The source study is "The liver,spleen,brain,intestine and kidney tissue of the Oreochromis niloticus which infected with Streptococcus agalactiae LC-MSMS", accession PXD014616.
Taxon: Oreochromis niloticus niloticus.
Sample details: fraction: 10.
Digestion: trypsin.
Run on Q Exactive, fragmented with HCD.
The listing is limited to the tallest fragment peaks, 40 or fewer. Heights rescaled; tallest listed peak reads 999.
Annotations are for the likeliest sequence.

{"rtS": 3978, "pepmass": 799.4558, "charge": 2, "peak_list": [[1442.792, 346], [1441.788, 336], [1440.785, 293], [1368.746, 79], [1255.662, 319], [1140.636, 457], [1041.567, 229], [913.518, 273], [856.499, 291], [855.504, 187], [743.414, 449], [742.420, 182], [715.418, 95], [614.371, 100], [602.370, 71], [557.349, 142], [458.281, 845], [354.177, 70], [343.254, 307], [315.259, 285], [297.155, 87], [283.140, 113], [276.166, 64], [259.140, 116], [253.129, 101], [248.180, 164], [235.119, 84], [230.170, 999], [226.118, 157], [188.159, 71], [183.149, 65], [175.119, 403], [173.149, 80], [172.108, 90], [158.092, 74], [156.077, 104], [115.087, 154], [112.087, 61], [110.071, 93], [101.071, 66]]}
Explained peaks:
ion	m/z
cleaved tag	230.170
b2	458.281
y11	1140.636
b5	743.414
y1	175.119
y12	1255.662
b1	343.254
b6	856.499
a1	315.259
b7	913.518
y10	1041.567
y8	855.504
y7	742.420
PQ internal	226.118
b3	557.349
y2-NH3	259.140
GPQ internal	283.140
b4	614.371
a5	715.418
PQA internal	297.155
y1-NH3	158.092
GPQA internal	354.177
imm(Q)	101.071
y2	276.166
imm(R-NH3)	112.087
Best match: [TMT6plex]-IDVGEIGPQALTR
Estimated probability: 99%
Precursor error: -4.2 ppm | Intensity explained: 75% | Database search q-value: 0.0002 | Source protein: Hemoglobin subunit epsilon 1 (HBE1, A0A669DNM1) | Taxon: Oreochromis niloticus | Residues whose order the peaks leave open: P8-L11